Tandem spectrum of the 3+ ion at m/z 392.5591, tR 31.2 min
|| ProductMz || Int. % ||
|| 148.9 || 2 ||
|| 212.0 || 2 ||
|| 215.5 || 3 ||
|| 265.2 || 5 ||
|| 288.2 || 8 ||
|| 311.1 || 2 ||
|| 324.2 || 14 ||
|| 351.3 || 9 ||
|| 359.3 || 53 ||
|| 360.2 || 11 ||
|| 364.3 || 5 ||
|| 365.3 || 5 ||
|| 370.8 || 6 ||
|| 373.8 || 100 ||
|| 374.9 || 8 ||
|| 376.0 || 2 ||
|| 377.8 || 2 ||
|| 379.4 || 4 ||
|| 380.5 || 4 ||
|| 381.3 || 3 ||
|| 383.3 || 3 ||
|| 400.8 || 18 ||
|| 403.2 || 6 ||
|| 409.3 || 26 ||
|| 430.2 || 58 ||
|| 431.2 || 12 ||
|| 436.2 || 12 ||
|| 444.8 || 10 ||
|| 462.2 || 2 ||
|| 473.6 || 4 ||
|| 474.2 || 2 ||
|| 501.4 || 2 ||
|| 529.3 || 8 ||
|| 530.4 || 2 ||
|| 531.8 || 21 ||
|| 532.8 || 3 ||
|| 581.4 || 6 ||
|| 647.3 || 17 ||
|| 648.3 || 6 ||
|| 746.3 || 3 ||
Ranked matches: {"HLGAGPNVAAIR": "almost certain, 99%"}
Formula: C51H86N18O14
Theoretical neutral mass: 1174.6571 Da
Precursor mass error: -1.4 ppm
Intensity explained: 77%
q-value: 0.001
From protein: Methylcytosine dioxygenase TET2 (TET2, Q6N021)
Protein's organism: Homo sapiens
Measured neutral mass: 1174.655 Da
Termini: one end was not made by the enzyme
Residues whose order the peaks leave open: H1-G5, P6-N7
Fragment ions: 265.2 -> y5++; 288.2 -> y2; 324.2 -> b7++; 351.3 -> a4; 359.3 -> y3; 360.2 -> y3 isotope; 370.8 -> y7++; 373.8 -> b8++; 409.3 -> b9++; 430.2 -> y4; 431.2 -> y4 isotope; 436.2 -> b5; 444.8 -> b10++; 501.4 -> b11++; 529.3 -> y5; 530.4 -> y5 isotope; 647.3 -> b7; 648.3 -> b7 isotope; 746.3 -> b8

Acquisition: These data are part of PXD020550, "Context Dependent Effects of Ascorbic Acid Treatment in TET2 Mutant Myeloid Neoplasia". The sample under study is from Homo sapiens. Proteins were proteolysed with trypsin. MS instrument: LTQ Orbitrap Elite | fragmentation: CID. Fragment masses are of low resolution, good to about 0.5 m/z.